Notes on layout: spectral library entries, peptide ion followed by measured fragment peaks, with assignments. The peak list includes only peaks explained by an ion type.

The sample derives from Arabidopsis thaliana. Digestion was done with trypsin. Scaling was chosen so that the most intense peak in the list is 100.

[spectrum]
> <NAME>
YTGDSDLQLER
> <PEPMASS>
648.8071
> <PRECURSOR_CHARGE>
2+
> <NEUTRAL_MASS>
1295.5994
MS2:
> 101.071  3 (imm(Q))
> 136.076  100 (imm(Y))
> 159.077  4 (internal-TG)
> 175.119  16 (y1)
> 237.123  68 (a2)
> 247.107  7 (b2-H2O)
> 265.117  24 (b2)
> 274.104  5 (internal-TGD)
> 304.128  9 (b3-H2O)
> 304.162  8 (y2)
> 417.244  14 (y3)
> 437.168  3 (b4)
> 545.306  13 (y4)
> 658.387  27 (y5)
> 773.416  12 (y6)
> 860.446  28 (y7)
> 975.472  15 (y8)
> 1014.479  6 (y9-H2O)
> 1032.494  97 (y9)
> 1115.539  4 (y10-H2O)
> 1133.541  26 (y10)
Est. probability: 99%

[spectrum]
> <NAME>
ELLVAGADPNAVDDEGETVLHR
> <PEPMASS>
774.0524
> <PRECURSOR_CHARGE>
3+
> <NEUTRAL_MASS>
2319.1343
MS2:
> 215.138  64 (a2)
> 243.133  100 (b2)
> 338.206  27 (b3-H2O)
> 356.216  56 (b3)
> 425.261  23 (y3)
> 776.371  86 (y14++)
> 889.404  24 (y17-NH3++)
> 933.431  32 (y18++)
> 940.475  22 (y8)
> 1055.511  28 (y9)
> 1170.536  75 (y10)
> 1269.605  35 (y11)
> 1340.638  23 (y12)
Est. probability: 99%